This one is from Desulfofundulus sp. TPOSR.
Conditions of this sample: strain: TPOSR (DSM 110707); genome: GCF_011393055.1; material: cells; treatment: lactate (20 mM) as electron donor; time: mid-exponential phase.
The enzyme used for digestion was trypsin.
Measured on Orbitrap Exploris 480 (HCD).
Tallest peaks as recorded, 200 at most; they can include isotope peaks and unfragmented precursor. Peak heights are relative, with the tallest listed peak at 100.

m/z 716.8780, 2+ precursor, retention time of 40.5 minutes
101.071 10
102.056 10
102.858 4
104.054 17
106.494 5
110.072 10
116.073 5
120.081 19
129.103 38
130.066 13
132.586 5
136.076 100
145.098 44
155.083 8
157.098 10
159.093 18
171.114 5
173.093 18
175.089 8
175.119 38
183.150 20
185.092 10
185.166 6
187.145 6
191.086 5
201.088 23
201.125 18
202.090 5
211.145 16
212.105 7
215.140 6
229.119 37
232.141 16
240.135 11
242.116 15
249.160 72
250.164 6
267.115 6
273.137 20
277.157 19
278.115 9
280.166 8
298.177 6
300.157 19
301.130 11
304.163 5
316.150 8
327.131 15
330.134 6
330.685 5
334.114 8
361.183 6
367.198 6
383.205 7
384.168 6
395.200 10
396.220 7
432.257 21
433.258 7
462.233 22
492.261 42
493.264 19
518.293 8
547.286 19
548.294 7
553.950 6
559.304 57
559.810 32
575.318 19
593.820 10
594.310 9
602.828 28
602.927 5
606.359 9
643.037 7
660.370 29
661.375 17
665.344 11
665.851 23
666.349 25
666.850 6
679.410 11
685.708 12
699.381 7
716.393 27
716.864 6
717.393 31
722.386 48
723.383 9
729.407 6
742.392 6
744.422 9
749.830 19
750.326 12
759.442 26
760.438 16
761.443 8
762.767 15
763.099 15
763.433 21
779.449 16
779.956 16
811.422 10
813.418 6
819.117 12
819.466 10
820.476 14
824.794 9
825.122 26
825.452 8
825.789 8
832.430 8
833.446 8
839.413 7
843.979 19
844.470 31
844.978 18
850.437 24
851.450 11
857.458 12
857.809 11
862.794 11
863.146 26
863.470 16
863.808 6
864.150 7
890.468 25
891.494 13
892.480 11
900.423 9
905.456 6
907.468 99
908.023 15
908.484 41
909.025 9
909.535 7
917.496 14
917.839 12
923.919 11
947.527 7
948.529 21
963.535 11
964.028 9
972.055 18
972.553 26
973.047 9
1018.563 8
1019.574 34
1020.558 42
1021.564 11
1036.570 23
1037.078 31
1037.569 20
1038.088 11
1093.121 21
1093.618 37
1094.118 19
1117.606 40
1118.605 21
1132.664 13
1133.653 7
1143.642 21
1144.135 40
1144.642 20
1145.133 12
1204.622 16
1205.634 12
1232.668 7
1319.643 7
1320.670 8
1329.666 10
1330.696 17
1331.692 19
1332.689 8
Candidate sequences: {"LDSPLGQFLTEGR": "99%"}
Formula: C63H101N17O21
Calculated monoisotopic mass: 1431.7358 Da
Explained intensity: 24%
Cleavages seen: 11 of 12
Source protein: DNA helicase HerA, contains HAS-barrel and ATPase domains (SAMN02745219_03189, A0A1M6LMF1)
Position in protein: 277-289
Measured neutral mass: 1431.741 Da
Residues the ladder does not order: L1-D2
Ion assignments: 101.071 imm(Q); 102.056 imm(E); 120.081 imm(F); 175.119 y1; 201.125 a2; 229.119 b2; 232.141 y2; 280.166 int SPL-18; 298.177 int SPL; 316.150 b3; 361.183 y3; 462.233 y4; 559.304 y10^2+; 559.810 y10^2+ 13C; 575.318 y5; 593.820 y11-18^2+; 594.310 y11-17^2+; 602.828 y11^2+; 722.386 y6; 832.430 y7-18; 850.437 y7; 907.468 y8; 1020.558 y9; 1021.564 y9 13C; 1117.606 y10; 1118.605 y10 13C; 1204.622 y11; 1205.634 y11 13C